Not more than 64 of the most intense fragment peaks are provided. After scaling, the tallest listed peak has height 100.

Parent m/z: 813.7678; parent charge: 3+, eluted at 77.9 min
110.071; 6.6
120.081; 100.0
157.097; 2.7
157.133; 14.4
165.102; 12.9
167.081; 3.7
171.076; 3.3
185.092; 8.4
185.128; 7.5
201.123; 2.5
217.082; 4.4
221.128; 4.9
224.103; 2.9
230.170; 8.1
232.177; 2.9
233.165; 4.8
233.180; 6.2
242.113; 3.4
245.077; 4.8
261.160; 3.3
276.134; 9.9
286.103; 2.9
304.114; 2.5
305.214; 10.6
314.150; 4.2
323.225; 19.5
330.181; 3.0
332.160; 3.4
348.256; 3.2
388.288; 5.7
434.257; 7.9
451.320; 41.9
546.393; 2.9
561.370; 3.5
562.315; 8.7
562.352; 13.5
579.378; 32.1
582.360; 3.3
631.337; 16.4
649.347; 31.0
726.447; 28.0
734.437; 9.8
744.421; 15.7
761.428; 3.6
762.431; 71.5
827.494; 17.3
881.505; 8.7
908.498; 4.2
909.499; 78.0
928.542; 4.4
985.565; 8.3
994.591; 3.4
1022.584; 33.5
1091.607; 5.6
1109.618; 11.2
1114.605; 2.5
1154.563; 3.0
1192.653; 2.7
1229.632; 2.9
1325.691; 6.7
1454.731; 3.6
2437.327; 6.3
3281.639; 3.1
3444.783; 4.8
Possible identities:
#1 (+304.21)-EQSLFLSTDEGTTFQK(+304.21): confident
Modified residues: a TMTpro tag on the N-terminus and a TMTpro tag on K16; Elemental formula: C96[13C]14H173N21[15N]4O36; Calculated mass: 2438.2826 Da; Share of listed intensity explained: 80%; Backbone bonds with an ion: 15 of 15; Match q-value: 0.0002; Protein match: Sortilin-related VPS10 domain containing receptor 2 (Sorcs2, D3ZW09); Location: 228-243; Precursor neutral mass: 2438.282 Da; Residues the ladder does not order: none
Marked peaks:
120.08  imm F
201.12  int(SL)
217.08  int(TD)
233.17  int(LF-CO)
245.08  int(DE)
261.16  int(LF)
276.13  int(FQ)
286.10  int(STD-H2O)
304.11  int(STD)
305.21  intact tag
434.26  b1+
451.32  y1+
561.37  y2-H2O+
562.32  b2+
562.35  y2-NH3+
579.38  y2+
631.34  b3-H2O+
649.35  b3+
726.45  y3+
734.44  a4+
744.42  b4-H2O+
762.43  b4+
827.49  y4+
881.51  a5+
909.50  b5+
928.54  y5+
985.57  y6+
994.59  a6+
1022.58  b6+
1091.61  b7-H2O+
1109.62  b7+
1114.61  y7+
1192.65  b8-H2O+
1229.63  y8+
1325.69  b9+
1454.73  b10+

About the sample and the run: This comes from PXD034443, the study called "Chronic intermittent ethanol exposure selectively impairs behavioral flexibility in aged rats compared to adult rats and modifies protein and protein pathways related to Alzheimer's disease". Sampled organism(s): Rattus norvegicus. Sample details: material: hippocampus; time: aged (70 weeks old at start); tmt mix: ethanol gavage and water gavage rats; fraction: 23. The digestion used trypsin. Measurements were performed with Q Exactive HF as the instrument.